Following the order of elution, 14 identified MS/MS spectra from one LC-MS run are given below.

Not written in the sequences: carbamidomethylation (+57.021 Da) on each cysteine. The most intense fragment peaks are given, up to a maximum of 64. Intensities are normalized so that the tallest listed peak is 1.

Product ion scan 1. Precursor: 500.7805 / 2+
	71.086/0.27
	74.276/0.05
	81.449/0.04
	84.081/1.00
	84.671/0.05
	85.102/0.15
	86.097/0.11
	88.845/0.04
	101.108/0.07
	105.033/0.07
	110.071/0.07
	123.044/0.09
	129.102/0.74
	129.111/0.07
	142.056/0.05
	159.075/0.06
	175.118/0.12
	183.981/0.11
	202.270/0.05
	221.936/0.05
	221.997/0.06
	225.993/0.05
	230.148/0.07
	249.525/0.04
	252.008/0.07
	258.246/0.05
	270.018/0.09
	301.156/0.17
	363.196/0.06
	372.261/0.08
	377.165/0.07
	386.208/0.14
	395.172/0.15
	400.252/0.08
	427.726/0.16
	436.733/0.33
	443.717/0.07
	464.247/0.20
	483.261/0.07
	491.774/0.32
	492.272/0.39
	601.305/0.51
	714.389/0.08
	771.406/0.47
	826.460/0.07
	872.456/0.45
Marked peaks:
- y1, 175.118
- y3, 363.196
- y4, 464.247
- y5, 601.305
- y5 2+, 301.156
- y6, 714.389
- y7, 771.406
- y7 2+, 386.208
- y8, 872.456
- y8 2+, 436.733
- b2, 230.148
- b4, 400.252
- y8-H2O 2+, 427.726
- a1, 101.108
- a4, 372.261
- p-H2O 2+, 491.774
- p-NH3 2+, 492.272
- int. TG, 159.075
- imm(K-NH3), 84.081
- imm(L/I), 86.097
- imm(H), 110.071
Proposed sequence: KTGIHTSTR (prob. 99%)

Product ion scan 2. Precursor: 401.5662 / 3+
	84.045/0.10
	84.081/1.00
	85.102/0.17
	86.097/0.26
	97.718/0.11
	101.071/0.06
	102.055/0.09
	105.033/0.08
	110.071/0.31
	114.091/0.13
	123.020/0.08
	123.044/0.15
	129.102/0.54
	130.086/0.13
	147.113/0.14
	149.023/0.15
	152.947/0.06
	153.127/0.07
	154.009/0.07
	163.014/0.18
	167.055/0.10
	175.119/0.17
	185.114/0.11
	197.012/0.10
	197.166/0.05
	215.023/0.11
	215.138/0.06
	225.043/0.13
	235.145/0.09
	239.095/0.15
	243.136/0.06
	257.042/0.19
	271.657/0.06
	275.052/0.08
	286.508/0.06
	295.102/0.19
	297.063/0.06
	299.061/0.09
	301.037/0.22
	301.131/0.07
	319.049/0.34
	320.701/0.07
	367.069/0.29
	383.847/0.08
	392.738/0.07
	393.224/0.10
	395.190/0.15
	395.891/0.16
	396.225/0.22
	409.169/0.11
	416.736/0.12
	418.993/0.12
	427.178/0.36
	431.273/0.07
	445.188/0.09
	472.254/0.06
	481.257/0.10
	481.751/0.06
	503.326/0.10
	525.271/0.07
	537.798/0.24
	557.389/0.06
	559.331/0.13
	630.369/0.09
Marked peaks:
- y1, 147.113
- y3, 431.273
- y4, 559.331
- y5, 630.369
- y7 2+, 416.736
- y8 2+, 481.257
- y9 2+, 537.798
- y1-H2O, 129.102
- y1-NH3, 130.086
- y4-NH3 2+, 271.657
- y8-H2O 2+, 472.254
- p-NH3 3+, 395.891
- imm(E-H2O), 84.045
- imm(K-NH3), 84.081
- imm(L/I), 86.097
- imm(Q), 101.071
- imm(E), 102.055
- p-NH3 3+ isotope, 396.225
Proposed sequence: KLETTAQQRK (prob. 99%)

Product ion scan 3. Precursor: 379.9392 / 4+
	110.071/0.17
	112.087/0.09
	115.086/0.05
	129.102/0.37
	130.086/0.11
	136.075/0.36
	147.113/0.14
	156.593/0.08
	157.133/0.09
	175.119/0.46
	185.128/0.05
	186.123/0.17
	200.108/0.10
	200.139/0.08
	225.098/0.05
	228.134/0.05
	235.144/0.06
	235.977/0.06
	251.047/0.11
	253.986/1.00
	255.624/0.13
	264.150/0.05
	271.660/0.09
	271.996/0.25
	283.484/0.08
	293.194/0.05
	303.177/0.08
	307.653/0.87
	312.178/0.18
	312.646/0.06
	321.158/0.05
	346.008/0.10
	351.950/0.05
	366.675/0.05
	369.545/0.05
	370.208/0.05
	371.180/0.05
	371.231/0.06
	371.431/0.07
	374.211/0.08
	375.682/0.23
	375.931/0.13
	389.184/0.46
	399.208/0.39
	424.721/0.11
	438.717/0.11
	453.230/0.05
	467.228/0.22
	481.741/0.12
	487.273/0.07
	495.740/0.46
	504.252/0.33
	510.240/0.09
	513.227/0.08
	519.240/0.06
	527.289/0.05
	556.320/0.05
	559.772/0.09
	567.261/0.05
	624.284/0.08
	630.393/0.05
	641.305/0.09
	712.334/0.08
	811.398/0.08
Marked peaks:
- y1, 175.119
- y2, 312.178
- y2 2+, 156.593
- y3, 399.208
- y3 2+, 200.108
- y6, 641.305
- y6 2+, 321.158
- b5 2+, 307.653
- b6 2+, 389.184
- b7 2+, 438.717
- b8 2+, 467.228
- b9 2+, 495.740
- b10 2+, 559.772
- y4-NH3, 510.240
- y4-NH3 2+, 255.624
- y5-NH3, 567.261
- y6-NH3, 624.284
- y6-NH3 2+, 312.646
- p-NH3 4+, 375.682
- int. SH, 225.098
- imm(H), 110.071
- imm(R-NH3), 112.087
- imm(Y), 136.075
- p-NH3 4+ isotope, 375.931
Proposed sequence: GRREDYVGGQSHR (prob. 99%)

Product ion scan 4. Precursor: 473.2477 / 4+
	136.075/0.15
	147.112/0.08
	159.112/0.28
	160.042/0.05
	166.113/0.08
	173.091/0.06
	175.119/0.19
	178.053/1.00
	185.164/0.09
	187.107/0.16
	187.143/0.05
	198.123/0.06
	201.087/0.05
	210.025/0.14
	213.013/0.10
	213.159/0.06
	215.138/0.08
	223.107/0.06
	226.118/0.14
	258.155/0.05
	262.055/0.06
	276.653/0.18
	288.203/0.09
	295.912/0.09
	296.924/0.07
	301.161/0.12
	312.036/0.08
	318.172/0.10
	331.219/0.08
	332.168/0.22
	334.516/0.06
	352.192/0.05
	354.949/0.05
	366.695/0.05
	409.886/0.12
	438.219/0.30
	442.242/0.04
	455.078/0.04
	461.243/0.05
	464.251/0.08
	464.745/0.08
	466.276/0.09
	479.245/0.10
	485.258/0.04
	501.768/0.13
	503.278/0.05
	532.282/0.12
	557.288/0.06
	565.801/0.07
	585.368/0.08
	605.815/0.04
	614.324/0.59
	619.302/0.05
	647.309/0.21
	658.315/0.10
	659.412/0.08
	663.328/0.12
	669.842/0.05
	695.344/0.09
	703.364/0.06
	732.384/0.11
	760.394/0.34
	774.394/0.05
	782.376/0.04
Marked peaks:
- y1, 175.119
- y2, 331.219
- y2 2+, 166.113
- y6 2+, 352.192
- y9 2+, 501.768
- y10 2+, 565.801
- y11 2+, 614.324
- y11 3+, 409.886
- b3, 301.161
- b4, 438.219
- b6, 663.328
- b6 2+, 332.168
- y4-H2O, 485.258
- y8-H2O 2+, 464.251
- y8-NH3 2+, 464.745
- y10-NH3 2+, 557.288
- y11-NH3 2+, 605.815
- y12-NH3 2+, 669.842
Proposed sequence: GSRHPQPQGLEVTGDRR (prob. 99%)

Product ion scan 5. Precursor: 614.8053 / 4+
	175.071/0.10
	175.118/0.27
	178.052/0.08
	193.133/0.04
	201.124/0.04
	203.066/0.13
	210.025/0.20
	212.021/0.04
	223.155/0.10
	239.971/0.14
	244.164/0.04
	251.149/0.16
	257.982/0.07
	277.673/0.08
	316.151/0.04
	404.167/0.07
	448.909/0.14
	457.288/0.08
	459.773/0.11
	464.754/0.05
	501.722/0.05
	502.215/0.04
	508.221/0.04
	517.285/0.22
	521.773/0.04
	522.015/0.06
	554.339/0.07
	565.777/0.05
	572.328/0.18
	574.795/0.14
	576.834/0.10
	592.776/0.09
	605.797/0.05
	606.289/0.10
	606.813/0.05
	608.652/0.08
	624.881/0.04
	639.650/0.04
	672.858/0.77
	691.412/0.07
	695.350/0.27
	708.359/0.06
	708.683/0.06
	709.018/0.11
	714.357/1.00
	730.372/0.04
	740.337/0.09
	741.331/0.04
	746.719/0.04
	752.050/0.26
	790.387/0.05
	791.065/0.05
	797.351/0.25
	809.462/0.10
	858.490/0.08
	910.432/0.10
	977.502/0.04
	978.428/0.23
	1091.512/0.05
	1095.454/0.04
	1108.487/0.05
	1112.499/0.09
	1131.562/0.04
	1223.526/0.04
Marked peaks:
- y1, 175.118
- y4, 457.288
- y5, 554.339
- y5 2+, 277.673
- y8 2+, 459.773
- y9 2+, 517.285
- y10 2+, 574.795
- y12 2+, 672.858
- y12 3+, 448.909
- y13 2+, 730.372
- y19 3+, 695.350
- y20 3+, 714.357
- y21 3+, 752.050
- y22 3+, 790.387
- b2, 203.066
- b3, 316.151
- b11, 1112.499
- y10-NH3, 1131.562
- a2, 175.071
Proposed sequence: SDIGPARDANDPVDDRHAPPGKR (prob. 99%)

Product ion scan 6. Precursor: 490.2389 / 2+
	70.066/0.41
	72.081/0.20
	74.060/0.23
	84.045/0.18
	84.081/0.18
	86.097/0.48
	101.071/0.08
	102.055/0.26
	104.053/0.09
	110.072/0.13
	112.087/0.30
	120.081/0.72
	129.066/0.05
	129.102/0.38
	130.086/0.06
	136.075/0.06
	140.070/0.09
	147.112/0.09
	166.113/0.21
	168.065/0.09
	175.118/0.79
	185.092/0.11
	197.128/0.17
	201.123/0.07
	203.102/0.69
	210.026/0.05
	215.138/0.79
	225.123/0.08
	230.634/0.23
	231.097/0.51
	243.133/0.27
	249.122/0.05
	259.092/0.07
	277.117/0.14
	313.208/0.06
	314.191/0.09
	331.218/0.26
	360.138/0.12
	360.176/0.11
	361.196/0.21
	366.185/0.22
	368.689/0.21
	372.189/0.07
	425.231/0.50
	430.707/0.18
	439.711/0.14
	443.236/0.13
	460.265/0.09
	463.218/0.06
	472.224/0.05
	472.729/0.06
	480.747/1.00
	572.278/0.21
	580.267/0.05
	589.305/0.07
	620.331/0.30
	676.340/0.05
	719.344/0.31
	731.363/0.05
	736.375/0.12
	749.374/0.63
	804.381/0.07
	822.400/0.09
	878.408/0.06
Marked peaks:
- y1, 175.118
- y2, 361.196
- y4, 620.331
- y5, 749.374
- y6, 878.408
- y6 2+, 439.711
- b2, 231.097
- b3, 360.138
- y5-H2O, 731.363
- y5-H2O 2+, 366.185
- y6-H2O 2+, 430.707
- a1, 74.060
- a2, 203.102
- imm(E-H2O), 84.045
- imm(K-NH3), 84.081
- imm(E), 102.055
- imm(M), 104.053
- imm(R-NH3), 112.087
Proposed sequence: TEEMKWR (prob. 98%)

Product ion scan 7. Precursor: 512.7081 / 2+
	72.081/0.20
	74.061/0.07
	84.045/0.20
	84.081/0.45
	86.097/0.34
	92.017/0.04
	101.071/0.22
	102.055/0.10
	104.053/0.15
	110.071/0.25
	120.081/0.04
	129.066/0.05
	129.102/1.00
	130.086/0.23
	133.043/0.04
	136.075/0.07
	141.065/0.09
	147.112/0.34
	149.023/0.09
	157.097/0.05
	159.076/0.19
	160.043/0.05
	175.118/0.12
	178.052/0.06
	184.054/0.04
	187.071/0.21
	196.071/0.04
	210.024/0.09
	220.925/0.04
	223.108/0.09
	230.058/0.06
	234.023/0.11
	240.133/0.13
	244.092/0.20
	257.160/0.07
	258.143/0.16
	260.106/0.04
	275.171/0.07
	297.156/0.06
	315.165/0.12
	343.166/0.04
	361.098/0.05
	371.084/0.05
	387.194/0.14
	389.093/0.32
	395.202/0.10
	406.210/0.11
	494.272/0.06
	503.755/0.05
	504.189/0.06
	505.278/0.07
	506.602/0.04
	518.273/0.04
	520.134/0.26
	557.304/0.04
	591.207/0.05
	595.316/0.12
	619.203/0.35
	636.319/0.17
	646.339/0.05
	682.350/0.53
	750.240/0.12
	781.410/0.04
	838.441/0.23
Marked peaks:
- y1, 147.112
- y2, 275.171
- y3, 406.210
- b5, 619.203
- b6, 750.240
- y1-H2O, 129.102
- y1-NH3, 130.086
- y2-H2O, 257.160
- y2-NH3, 258.143
- a5, 591.207
- p-NH3 2+, 504.189
- imm(E-H2O), 84.045
- imm(K-NH3), 84.081
- imm(Q), 101.071
- imm(E), 102.055
- imm(M), 104.053
Proposed sequence: DEMNEMQK (prob. 90%)
Probably co-isolated: GEGVSTVGYR, 2+, precursor 512.76. Ions: y1 175.118, b2 187.071, b3 244.092, y3 395.202, y4 494.272, y5 595.316, y6 682.350, y8 838.441

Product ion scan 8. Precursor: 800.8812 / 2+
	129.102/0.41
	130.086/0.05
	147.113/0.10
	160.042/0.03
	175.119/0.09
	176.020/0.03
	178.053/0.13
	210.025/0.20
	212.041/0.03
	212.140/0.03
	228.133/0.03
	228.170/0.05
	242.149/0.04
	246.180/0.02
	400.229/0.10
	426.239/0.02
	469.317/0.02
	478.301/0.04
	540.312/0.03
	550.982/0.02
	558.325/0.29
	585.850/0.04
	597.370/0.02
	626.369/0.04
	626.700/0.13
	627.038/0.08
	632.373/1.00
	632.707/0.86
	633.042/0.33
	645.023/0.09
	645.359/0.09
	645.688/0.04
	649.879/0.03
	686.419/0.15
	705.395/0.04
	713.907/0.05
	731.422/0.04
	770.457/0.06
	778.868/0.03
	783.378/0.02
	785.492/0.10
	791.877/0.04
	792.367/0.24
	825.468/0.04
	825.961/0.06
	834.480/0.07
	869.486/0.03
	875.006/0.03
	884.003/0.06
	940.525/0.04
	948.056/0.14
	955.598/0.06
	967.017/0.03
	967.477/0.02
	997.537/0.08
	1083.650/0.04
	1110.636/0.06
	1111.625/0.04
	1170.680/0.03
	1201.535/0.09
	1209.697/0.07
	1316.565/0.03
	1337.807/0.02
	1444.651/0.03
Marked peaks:
- y1, 175.119
- y9, 1201.535
- y10, 1316.565
- y11, 1444.651
- b3, 400.229
- b7, 967.477
- p-H2O 2+, 791.877
- p-NH3 2+, 792.367
Proposed sequence: RKDFQYEAMQER (prob. 90%)

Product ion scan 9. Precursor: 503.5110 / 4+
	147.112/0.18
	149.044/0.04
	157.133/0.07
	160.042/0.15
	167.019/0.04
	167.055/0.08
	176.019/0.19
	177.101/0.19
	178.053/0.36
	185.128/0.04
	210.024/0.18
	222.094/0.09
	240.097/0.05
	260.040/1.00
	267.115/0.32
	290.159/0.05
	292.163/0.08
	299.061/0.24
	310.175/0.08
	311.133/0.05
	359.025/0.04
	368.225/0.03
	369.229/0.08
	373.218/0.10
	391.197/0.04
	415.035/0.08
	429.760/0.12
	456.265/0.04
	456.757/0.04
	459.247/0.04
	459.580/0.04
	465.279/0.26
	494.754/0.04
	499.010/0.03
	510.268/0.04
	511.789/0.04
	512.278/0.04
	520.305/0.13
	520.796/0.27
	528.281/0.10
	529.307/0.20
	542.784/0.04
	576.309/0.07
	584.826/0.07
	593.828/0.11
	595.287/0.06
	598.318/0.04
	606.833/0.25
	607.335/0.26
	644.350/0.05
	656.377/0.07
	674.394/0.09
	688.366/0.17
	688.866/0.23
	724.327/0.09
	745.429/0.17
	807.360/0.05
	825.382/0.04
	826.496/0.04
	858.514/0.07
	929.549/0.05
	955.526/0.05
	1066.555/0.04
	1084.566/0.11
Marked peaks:
- y1, 147.112
- y5, 674.394
- y6, 745.429
- y6 2+, 373.218
- y7, 858.514
- y7 2+, 429.760
- y8, 929.549
- y8 2+, 465.279
- y9 2+, 529.307
- y10 2+, 593.828
- y11 2+, 644.350
- b5, 595.287
- b6, 724.327
- b7, 825.382
- y5-H2O, 656.377
- y9-H2O 2+, 520.305
- y9-NH3 2+, 520.796
- y10-H2O 2+, 584.826
- b7-H2O, 807.360
- a2, 177.101
- p-H2O 4+, 499.010
- int. KFD, 391.197
Proposed sequence: GFKFDETEQALANERKK (prob. 99%)

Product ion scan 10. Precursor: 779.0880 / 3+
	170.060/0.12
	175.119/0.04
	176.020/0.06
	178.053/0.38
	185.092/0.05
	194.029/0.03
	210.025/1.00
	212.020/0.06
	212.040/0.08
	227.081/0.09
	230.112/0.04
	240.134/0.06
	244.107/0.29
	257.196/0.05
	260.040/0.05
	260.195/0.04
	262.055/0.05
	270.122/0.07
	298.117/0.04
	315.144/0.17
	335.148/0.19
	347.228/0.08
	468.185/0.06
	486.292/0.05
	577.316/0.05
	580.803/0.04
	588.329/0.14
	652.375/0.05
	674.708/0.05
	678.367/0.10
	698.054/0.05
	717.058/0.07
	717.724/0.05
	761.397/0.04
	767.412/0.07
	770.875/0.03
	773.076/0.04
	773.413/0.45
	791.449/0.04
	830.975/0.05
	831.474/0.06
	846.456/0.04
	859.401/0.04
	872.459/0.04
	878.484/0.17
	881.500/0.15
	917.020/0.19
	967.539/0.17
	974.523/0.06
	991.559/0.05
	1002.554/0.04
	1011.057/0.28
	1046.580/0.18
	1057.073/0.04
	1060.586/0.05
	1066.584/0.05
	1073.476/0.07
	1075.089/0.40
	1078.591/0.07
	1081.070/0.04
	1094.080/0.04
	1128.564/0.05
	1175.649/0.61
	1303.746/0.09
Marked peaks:
- y2, 260.195
- y3, 347.228
- y5, 577.316
- y6, 678.367
- y7, 791.449
- y8, 878.484
- y9, 991.559
- y10, 1078.591
- y11, 1175.649
- y11 2+, 588.329
- y12, 1303.746
- y12 2+, 652.375
- y15 2+, 830.975
- y16 2+, 881.500
- y17 2+, 917.020
- y18 2+, 967.539
- y19 2+, 1011.057
- y20 2+, 1046.580
- y20 3+, 698.054
- y21 2+, 1075.089
- y21 3+, 717.058
- b2, 244.107
- b3, 315.144
- b11 2+, 580.803
- y10-H2O, 1060.586
- y19-NH3 2+, 1002.554
- y21-NH3 2+, 1066.584
- p-H2O 3+, 773.076
- p-NH3 3+, 773.413
- int. PS, 185.092
- int. TQ, 230.112
- int. KK, 257.196
- y15 2+ isotope, 831.474
Proposed sequence: WGASTATTQKKPSISITTESLK (prob. 99%)

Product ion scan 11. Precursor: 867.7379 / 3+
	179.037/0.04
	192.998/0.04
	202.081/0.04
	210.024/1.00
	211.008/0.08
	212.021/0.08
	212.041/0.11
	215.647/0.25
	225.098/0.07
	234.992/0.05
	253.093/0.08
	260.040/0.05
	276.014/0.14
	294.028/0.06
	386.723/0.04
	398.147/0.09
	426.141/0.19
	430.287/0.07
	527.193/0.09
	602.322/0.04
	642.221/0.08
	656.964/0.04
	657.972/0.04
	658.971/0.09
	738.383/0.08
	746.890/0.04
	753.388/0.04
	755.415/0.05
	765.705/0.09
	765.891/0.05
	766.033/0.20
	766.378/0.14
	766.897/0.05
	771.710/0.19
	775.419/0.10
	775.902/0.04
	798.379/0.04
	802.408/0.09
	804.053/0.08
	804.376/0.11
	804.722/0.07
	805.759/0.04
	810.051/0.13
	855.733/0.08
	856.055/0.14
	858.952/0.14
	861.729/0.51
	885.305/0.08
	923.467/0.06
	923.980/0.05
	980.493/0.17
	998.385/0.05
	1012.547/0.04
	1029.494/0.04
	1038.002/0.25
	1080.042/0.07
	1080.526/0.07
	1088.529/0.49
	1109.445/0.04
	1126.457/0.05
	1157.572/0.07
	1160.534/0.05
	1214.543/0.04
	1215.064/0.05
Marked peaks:
- y3, 430.287
- y3 2+, 215.647
- y7 2+, 386.723
- y12 2+, 602.322
- y15 2+, 738.383
- y16 2+, 802.408
- y17 2+, 858.952
- y18 2+, 923.467
- y19 2+, 980.493
- y20 2+, 1038.002
- y21 2+, 1088.529
- y22 3+, 771.710
- y23 3+, 810.051
- b3, 426.141
- b4, 527.193
- b5, 642.221
- b7, 885.305
- b8, 998.385
- b9, 1126.457
- y7-NH3, 755.415
- y10-NH3, 1012.547
- y20-NH3 2+, 1029.494
- a3, 398.147
- p-H2O 3+, 861.729
- int. NS, 202.081
- int. DH-CO, 225.098
- int. DH, 253.093
Proposed sequence: (+42.01)-MDHTDNELQGTNSSGSLGGLDVRR (prob. 90%)

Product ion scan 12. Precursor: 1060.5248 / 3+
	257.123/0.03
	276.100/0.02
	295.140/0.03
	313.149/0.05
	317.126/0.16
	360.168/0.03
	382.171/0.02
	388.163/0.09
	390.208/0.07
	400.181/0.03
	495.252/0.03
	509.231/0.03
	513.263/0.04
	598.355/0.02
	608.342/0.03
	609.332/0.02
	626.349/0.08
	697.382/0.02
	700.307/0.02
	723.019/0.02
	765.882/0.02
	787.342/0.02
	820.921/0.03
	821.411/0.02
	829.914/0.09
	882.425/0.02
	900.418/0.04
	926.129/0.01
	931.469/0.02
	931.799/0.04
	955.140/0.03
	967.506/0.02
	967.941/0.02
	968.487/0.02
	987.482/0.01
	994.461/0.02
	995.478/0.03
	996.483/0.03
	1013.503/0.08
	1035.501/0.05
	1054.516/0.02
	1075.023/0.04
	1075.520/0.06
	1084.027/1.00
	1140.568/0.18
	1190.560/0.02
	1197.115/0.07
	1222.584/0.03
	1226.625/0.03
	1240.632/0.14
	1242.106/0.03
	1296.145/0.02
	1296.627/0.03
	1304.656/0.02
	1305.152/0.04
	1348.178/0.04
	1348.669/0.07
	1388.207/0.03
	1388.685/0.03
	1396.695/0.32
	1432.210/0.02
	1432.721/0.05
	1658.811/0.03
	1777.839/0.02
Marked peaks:
- y3, 390.208
- y9, 994.461
- y11, 1190.560
- y14 2+, 765.882
- y15, 1658.811
- y15 2+, 829.914
- y19 2+, 1035.501
- y20 2+, 1084.027
- y21 2+, 1140.568
- y22 2+, 1197.115
- y23 2+, 1240.632
- y24 2+, 1304.656
- y25 2+, 1348.178
- y26 2+, 1396.695
- y27 2+, 1432.210
- y27 3+, 955.140
- b3, 317.126
- b4, 388.163
- b7, 700.307
- b8, 787.342
- b9, 900.418
- b10, 1013.503
- b19 2+, 995.478
- y10-H2O, 1075.520
- y20-H2O 2+, 1075.023
- y24-NH3 2+, 1296.145
- b10-NH3, 996.483
- b14-H2O, 1388.685
- a4, 360.168
- p-H2O 3+, 1054.516
- int. GQA, 257.123
- int. PSQ-H2O, 295.140
- int. PSQ, 313.149
- int. PSQS, 400.181
- int. PPAQD, 509.231
- int. PSQSL, 513.263
- int. PSQSLL, 626.349
- y24 2+ isotope, 1305.152
- y25 2+ isotope, 1348.669
- y27 2+ isotope, 1432.721
Proposed sequence: MGQAPSQSLLPPAQDQPRSPVPSAFSDQSR (prob. 90%)

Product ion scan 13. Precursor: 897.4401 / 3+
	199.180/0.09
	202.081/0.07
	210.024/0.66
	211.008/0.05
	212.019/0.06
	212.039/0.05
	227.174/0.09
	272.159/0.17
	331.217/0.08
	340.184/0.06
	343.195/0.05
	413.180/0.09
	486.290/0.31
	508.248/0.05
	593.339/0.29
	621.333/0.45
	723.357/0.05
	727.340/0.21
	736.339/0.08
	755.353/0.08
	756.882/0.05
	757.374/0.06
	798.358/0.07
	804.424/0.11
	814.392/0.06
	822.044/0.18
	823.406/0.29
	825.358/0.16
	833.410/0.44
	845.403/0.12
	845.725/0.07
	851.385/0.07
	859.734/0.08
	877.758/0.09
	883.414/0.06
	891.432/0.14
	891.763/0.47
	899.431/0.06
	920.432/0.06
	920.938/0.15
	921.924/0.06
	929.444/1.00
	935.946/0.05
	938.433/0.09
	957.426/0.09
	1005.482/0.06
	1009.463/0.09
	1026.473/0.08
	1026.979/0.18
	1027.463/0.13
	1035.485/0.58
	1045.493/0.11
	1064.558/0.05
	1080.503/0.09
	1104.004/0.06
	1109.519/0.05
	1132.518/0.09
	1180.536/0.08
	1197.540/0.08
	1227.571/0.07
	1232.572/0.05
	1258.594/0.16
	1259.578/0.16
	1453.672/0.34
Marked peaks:
- y2, 331.217
- y11 2+, 723.357
- y13 2+, 823.406
- y15 2+, 929.444
- y17 2+, 1035.485
- y18 2+, 1104.004
- y19 2+, 1132.518
- y21 2+, 1232.572
- y21 3+, 822.044
- y22 3+, 859.734
- b2, 227.174
- b6, 621.333
- b8, 833.410
- b10, 1045.493
- b19 2+, 1080.503
- b21 2+, 1180.536
- b22 2+, 1258.594
- y7-H2O, 899.431
- y13-H2O 2+, 814.392
- y15-H2O 2+, 920.432
- y15-NH3 2+, 920.938
- y17-H2O 2+, 1026.473
- y17-NH3 2+, 1026.979
- b12-H2O, 1227.571
- a2, 199.180
- a6, 593.339
- p-H2O 3+, 891.432
- p-NH3 3+, 891.763
Proposed sequence: LLAEGHPDPDAELQRMEQEAERR (prob. 90%)

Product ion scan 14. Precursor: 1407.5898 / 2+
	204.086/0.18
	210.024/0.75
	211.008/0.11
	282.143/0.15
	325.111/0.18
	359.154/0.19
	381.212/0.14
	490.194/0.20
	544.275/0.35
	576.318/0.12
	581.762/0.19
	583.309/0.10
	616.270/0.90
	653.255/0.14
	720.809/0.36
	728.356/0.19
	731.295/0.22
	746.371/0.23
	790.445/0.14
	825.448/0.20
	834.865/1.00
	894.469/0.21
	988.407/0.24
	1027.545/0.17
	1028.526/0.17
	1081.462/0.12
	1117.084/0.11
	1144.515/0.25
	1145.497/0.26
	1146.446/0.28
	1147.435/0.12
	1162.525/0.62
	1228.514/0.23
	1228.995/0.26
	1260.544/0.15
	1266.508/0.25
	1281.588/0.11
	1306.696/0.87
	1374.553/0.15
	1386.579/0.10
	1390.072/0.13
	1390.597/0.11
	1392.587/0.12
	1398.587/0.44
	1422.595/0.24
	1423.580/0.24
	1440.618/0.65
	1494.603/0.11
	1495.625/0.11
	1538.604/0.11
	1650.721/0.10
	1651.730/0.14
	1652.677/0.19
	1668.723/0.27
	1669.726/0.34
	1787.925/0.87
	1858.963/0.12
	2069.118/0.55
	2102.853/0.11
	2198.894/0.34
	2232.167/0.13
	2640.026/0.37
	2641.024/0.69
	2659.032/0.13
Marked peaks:
- y4, 616.270
- y5, 731.295
- y8, 1162.525
- y10, 1440.618
- y12, 1668.723
- y12 2+, 834.865
- y17 2+, 1081.462
- y19 2+, 1228.514
- b4, 359.154
- b5, 490.194
- b6, 653.255
- b11, 1146.446
- b13, 1374.553
- b19, 2198.894
- b22, 2640.026
- y8-H2O, 1144.515
- y8-NH3, 1145.497
- y10-H2O, 1422.595
- y10-NH3, 1423.580
- y11-NH3, 1538.604
- y12-H2O, 1650.721
- p-H2O 2+, 1398.587
- y12-H2O isotope, 1651.730
- y12 isotope, 1669.726
- b22 isotope, 2641.024
Proposed sequence: SAAEMYGSSFDLDYDFQRDYYDR (prob. 90%)

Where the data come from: The study's record names Homo sapiens and Mus musculus. Protein digestion was performed with trypsin. Instrument = Q Exactive.